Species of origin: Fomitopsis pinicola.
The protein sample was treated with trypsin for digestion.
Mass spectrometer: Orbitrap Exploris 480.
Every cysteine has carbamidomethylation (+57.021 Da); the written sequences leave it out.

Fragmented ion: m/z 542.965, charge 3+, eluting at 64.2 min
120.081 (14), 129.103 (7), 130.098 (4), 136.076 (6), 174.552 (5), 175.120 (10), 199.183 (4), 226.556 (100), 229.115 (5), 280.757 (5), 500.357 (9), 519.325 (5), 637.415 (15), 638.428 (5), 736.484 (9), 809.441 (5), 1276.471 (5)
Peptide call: QESSSASTLVHVLLR (good, 90%)
Modifications: none; Chemical formula: C69H119N21O24; Theoretical neutral mass: 1625.8737 Da; Share of listed intensity explained: 23%; Backbone bonds with an ion: 5 of 14; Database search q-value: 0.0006; Residues the ladder does not order: Q1-A6, S7-L9, V12-L14
Annotated peaks: 175.120 -> y1, 500.357 -> y4, 637.415 -> y5, 736.484 -> y6, 519.325 -> y9++